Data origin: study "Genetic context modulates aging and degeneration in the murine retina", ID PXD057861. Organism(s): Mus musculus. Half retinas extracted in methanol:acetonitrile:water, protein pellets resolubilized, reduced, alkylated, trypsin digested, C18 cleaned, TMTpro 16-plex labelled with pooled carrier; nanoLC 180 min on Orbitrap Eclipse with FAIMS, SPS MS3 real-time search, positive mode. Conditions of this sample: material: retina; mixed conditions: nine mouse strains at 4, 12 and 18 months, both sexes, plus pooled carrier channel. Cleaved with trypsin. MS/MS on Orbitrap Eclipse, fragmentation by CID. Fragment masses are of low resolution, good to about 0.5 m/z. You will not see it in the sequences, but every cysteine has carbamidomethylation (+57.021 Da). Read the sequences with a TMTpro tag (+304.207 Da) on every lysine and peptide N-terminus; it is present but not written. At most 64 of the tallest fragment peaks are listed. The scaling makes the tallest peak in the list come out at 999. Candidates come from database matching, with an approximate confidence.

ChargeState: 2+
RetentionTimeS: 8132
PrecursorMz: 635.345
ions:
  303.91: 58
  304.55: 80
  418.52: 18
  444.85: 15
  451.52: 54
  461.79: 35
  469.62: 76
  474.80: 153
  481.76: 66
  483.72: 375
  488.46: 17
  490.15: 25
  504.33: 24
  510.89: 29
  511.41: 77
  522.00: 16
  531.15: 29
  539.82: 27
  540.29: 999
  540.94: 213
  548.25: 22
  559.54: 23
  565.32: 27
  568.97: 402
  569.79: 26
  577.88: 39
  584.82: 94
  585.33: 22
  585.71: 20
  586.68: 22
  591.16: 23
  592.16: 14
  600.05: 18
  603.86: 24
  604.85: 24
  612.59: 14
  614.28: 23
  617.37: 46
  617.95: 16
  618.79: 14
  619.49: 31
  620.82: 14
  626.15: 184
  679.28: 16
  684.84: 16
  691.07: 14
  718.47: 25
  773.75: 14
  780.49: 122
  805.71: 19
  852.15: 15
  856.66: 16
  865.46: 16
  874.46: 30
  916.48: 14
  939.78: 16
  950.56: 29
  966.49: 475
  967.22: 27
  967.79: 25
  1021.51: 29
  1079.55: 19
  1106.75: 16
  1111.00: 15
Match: IFNTWLGD (99%)
Chemical formula: C54[13C]7H89N11[15N]2O16 | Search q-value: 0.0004 | Source protein: 4-aminobutyrate aminotransferase, mitochondrial (Abat, P61922) | Residues: 378-385 | Residues the ladder does not order: I1-F2, L6-D8
Ion assignments:
- y(4), 490.15
- b(2), 565.32
- y(5), 591.16
- parent-H2O++, 626.15
- b(4), 780.49
- b(5), 966.49